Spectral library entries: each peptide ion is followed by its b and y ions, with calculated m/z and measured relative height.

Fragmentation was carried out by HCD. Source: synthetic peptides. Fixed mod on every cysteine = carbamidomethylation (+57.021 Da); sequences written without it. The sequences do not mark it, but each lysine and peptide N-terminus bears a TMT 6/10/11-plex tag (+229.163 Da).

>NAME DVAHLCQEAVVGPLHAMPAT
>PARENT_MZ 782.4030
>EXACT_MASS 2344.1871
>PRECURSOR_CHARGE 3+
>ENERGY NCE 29
m/z RelativeIntensity Annotation
120.07 3 y1
191.10 2 y2
288.16 32 y3
326.68 28 b4++
345.20 5 b1
383.23 12 b5++
419.20 8 y4
463.24 17 b6++
515.30 13 b3
527.27 29 b7++
591.79 72 b8++
627.31 100 b9++
652.36 25 b4
676.85 61 b10++
726.38 27 b11++
754.89 22 b12++
765.45 14 b5
859.96 13 b14++
894.45 20 y9
928.49 15 b15++
964.01 20 b16++
993.52 14 y10
1029.53 34 b17++
1092.59 7 y11
1163.62 8 y12
1253.61 4 b9
1352.68 4 b10

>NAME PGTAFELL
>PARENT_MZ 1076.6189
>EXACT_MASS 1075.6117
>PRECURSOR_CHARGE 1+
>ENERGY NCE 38
m/z RelativeIntensity Annotation
327.22 2 b1
384.24 44 b2
485.29 100 b3
556.33 97 b4
703.40 60 b5
832.44 93 b6
945.52 16 b7

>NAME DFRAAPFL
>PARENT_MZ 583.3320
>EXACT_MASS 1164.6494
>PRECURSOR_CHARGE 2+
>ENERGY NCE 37
m/z RelativeIntensity Annotation
132.10 23 y1
279.17 32 y2
345.20 59 b1
360.21 27 b4++
376.22 51 y3
395.72 34 b5++
444.25 37 b6++
447.26 10 y4
492.27 7 b2
517.78 67 b7++
648.37 7 b3
790.44 16 b5
821.47 100 y7
1034.56 6 b7

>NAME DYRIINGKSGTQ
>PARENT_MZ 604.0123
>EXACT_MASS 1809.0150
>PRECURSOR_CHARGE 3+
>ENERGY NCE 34
m/z RelativeIntensity Annotation
147.08 31 y1
248.12 12 y2
305.15 2 y3
332.68 25 b3++
345.20 82 b1
389.23 6 b4++
392.18 3 y4
445.77 5 b5++
460.75 2 y7++
502.79 7 b6++
508.26 10 b2
517.30 1 y8++
651.89 3 y10++
664.36 3 b3
709.93 3 b8++
733.42 100 y11++
749.44 4 y5
781.96 4 b10++
806.46 14 y6
920.50 13 y7
1004.57 2 b6
1033.58 5 y8
1061.59 2 b7
1146.67 3 y9

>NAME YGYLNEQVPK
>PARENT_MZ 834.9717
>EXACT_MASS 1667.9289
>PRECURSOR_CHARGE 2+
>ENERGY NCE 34
m/z RelativeIntensity Annotation
376.28 7 y1
393.23 12 b1
450.26 7 b2
473.33 100 y2
572.40 9 y3
613.32 15 b3
700.46 6 y4
726.40 11 b4
840.45 9 b5
943.54 6 y6
969.49 11 b6
1056.63 4 y7
1097.55 21 b7
1196.61 23 b8
1219.69 1 y8
1276.71 4 y9

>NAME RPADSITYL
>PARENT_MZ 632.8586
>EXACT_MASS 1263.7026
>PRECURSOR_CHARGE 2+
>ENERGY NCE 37
m/z RelativeIntensity Annotation
132.10 10 y1
295.17 41 y2
335.20 100 b4++
378.71 59 b5++
386.27 17 b1
396.21 2 y3
435.26 35 b6++
485.78 72 b7++
554.36 1 b3
567.31 25 b8++
669.39 27 b4
756.42 19 b5
869.50 14 b6
970.55 21 b7
1133.62 3 b8

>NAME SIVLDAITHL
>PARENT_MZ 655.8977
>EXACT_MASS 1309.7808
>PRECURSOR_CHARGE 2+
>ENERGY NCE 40
m/z RelativeIntensity Annotation
269.16 59 y2
317.20 16 b1
370.21 13 y3
430.29 37 b2
483.29 1 y4
529.35 52 b3
554.33 2 y5
642.44 19 b4
757.47 100 b5
828.50 65 b6
941.59 15 b7
1042.63 5 b8

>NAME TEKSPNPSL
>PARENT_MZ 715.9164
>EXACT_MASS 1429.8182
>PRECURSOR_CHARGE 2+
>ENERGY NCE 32
m/z RelativeIntensity Annotation
219.13 2 y2
316.19 25 y3
331.22 5 b1
430.23 1 y4
452.78 15 b4++
460.26 6 b2
501.31 1 b5++
527.28 5 y5
558.33 100 b6++
606.85 12 b7++
614.31 2 y6
650.37 47 b8++
817.52 4 b3
904.55 9 b4
971.57 4 y7
1100.61 3 y8
1115.65 16 b6

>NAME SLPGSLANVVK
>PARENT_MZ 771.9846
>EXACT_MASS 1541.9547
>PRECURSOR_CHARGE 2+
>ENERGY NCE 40
m/z RelativeIntensity Annotation
317.20 100 b1
376.28 43 y1
430.29 47 b2
475.34 26 y2
527.34 1 b3
557.35 1 y9++
574.41 9 y3
584.36 5 b4
671.39 13 b5
688.46 10 y4
759.49 8 y5
784.48 6 b6
855.51 6 b7
872.58 3 y6
959.61 2 y7
969.56 9 b8
1016.63 2 y8
1068.63 3 b9
1113.68 11 y9
1167.69 1 b10

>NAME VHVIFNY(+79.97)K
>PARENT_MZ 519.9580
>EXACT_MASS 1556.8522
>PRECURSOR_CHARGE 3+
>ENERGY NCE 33
m/z RelativeIntensity Annotation
233.65 21 b2++
283.19 50 b3++
329.24 11 b1
339.73 30 b4++
367.18 19 y3++
376.28 24 y1
413.26 7 b5++
440.71 56 y4++
466.30 100 b2
470.28 6 b6++
497.25 6 y5++
565.37 85 b3
591.80 3 b7++
619.31 30 y2
678.45 32 b4
733.35 45 y3
825.52 3 b5
880.42 45 y4
993.50 4 y5

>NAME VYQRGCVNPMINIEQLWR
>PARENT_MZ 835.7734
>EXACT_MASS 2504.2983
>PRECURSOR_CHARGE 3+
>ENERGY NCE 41
m/z RelativeIntensity Annotation
175.12 74 y1
329.24 39 b1
361.20 16 y2
388.73 10 b4++
417.25 10 b5++
474.28 14 y3
492.30 17 b2
546.79 13 b7++
602.34 38 y4
603.82 100 b8++
620.36 27 b3
652.34 61 b9++
717.86 72 b10++
731.38 27 y5
774.40 31 b11++
831.43 48 b12++
844.47 19 y6
887.97 13 b13++
958.51 33 y7
1071.59 27 y8
1299.69 23 y10